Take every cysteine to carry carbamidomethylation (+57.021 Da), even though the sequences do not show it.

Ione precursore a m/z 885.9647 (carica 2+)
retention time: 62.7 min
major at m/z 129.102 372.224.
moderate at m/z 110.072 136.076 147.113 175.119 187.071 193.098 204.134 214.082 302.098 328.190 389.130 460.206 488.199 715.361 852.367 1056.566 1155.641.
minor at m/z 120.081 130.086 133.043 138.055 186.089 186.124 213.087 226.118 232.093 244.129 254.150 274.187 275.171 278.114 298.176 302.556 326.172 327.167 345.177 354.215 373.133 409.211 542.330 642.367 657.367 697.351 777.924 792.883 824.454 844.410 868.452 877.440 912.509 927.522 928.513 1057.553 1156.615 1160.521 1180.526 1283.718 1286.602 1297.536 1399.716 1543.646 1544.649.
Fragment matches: 147.113: y1 +K | 204.134: y2 +G | 275.171: y3 +A | 372.224: y4 +P | 542.330: y6 +GL | 927.522: y10 | 1056.566: y11 +E | 1155.641: y12 +V | 642.367: y13++ +K | 777.924: y16++ +DGV | 389.130: b4 | 488.199: b5 +V | 715.361: b7 +KV | 844.410: b8 +E | 1399.716: b14 | 129.102: y1-H2O | 130.086: y1-NH3 | 186.124: y2-H2O | 354.215: y4-H2O | 697.351: b7-H2O | 460.206: a5 | 187.071: int EG | 226.118: int PAG
Possible identities:
1. TDDGVKVEGTINGLPAGK | very strong, 99%
Modified residues: none | Monoisotopic mass: 1769.9159 Da | Precursor error: -0.6 ppm | Backbone bonds with an ion: 11 of 17 | Protein: superoxide dismutase (GEV33_011676, A0A8J6L7V8) | Position in protein: 39-56 | Protein's organism: Tenebrio molitor

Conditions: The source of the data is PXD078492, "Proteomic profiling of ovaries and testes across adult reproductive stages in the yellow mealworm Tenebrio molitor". The sample analysed here came from Tenebrio molitor. Recorded for this sample: material: ovary; time: 1 days post-eclosion. The protease here was trypsin. Mass spectrometer Q Exactive HF, fragmentation HCD.